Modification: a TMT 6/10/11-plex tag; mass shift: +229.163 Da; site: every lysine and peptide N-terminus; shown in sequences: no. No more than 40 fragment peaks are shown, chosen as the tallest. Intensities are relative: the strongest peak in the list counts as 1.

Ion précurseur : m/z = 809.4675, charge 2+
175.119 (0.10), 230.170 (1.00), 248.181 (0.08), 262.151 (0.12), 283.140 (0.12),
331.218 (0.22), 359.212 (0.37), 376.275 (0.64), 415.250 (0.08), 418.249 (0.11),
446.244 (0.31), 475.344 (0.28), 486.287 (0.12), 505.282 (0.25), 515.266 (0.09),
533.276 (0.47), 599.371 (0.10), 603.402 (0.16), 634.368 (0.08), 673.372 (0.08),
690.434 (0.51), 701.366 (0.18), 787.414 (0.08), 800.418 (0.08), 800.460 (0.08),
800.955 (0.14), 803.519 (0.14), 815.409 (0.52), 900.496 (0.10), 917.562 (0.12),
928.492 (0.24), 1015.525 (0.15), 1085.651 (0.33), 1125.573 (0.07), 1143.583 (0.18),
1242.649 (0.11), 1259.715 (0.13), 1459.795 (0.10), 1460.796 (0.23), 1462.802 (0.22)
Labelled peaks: 376.275 [y1], 475.344 [y2], 603.402 [y3], 690.434 [y4], 803.519 [y5], 917.562 [y6], 1085.651 [y8], 1259.715 [y10], 359.212 [b1], 446.244 [b2], 533.276 [b3], 701.366 [b5], 815.409 [b6], 928.492 [b7], 1015.525 [b8], 1143.583 [b9], 1242.649 [b10], 486.287 [y7-NH3^2], 515.266 [b3-H2O], 1125.573 [b9-H2O], 331.218 [a1], 418.249 [a2], 505.282 [a3], 673.372 [a5], 787.414 [a6], 900.496 [a7], 800.460 [p-H2O^2], 800.955 [p-NH3^2], 283.140 [PAN internal], 230.170 [intact tag]
Peptide candidates: {"ESSPANISQVK": 0.99}
PTMs: only the fixed ones | Elemental formula: C64[13C]8H122N16[15N]2O23 | Precursor mass error: +4.0 ppm | Intensity explained: 86% | Cleavages seen: 9 of 10 | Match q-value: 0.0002 | Protein: Rho GTPase activating protein at 1A, isoform E (RhoGAP1A, X2JC00) | Organism: Drosophila melanogaster

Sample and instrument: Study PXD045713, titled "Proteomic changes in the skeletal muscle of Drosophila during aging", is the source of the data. Derived from Drosophila melanogaster. Sample conditions: run type: fraction series; strain: w1118; material: thorax (skeletal muscle), male; mixed conditions: age 1 week and 8 weeks; fraction: 11. Digest: trypsin. Acquisition details: instrument Orbitrap Fusion, fragmentation HCD.